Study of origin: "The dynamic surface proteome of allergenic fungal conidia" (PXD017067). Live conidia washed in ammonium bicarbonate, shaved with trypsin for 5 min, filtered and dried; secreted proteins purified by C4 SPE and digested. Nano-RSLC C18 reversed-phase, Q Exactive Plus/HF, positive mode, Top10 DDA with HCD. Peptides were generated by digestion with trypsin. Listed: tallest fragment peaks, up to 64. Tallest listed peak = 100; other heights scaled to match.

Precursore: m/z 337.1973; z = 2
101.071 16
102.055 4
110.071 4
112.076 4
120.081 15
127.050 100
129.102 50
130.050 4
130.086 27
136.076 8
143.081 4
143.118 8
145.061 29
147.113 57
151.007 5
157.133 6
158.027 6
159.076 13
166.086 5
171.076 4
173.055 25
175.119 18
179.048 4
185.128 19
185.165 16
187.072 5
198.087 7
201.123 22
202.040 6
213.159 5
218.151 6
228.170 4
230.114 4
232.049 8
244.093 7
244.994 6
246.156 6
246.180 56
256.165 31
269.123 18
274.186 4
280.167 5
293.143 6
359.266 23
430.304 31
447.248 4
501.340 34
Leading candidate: GDAAIVK (98%)
Modified residues: none
Precursor mass error: -0.9 ppm
Explained intensity: 50%
Bonds covered: 5 of 6
Residues whose order the peaks leave open: G1-D2
Peak labels:
147.113  y1 +K
246.180  y2 +V
359.266  y3 +I
430.304  y4 +A
501.340  y5 +A
173.055  b2 +GD
244.093  b3 +A
129.102  y1-H2O
130.086  y1-NH3
228.170  y2-H2O
145.061  a2
256.165  int. AAI